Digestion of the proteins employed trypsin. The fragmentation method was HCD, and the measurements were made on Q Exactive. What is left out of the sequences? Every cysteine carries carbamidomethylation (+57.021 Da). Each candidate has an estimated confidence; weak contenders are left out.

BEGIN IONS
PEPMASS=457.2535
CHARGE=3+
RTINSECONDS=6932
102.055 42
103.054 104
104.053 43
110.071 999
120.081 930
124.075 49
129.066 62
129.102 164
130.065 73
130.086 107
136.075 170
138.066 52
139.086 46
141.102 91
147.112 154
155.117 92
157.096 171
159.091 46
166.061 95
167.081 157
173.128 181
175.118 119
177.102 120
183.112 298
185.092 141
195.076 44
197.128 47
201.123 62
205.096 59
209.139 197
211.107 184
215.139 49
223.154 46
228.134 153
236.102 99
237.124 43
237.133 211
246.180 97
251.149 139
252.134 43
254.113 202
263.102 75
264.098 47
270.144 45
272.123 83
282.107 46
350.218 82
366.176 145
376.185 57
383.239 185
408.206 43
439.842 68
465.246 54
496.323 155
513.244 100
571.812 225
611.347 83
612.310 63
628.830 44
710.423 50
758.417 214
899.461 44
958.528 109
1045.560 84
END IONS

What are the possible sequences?
1. INPSSIFDIHVK, 99%

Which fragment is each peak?
mz,ion
110.07,imm(H)
120.08,imm(F)
129.10,y1-18
130.09,y1-17
147.11,y1
157.10,internal PS-28
167.08,internal PS-18
173.13,internal SI-28
183.11,internal SI-18
185.09,internal PS
201.12,internal SI
209.14,internal HV-28
211.11,b2-17
223.15,internal IH-28
228.13,b2
237.13,internal HV
246.18,y2
251.15,internal IH
254.11,internal PSS-18
263.10,internal FD
272.12,internal PSS
350.22,internal IHV
366.18,internal DIH
376.19,internal IFD
383.24,y3
465.25,internal DIHV
496.32,y4
513.24,internal FDIH
571.81,y10^2
611.35,y5
628.83,y11^2
758.42,y6
958.53,y8
1045.56,y9

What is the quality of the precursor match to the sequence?
theoretical_mz=457.2540; error=-1.1 ppm.

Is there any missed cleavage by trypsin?
Zero missed sites.

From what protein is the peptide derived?
Alpha-1,4 glucan phosphorylase (bma-pygl-1, A0A0K0JKZ9), residues 561 to 572.

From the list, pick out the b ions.
b2.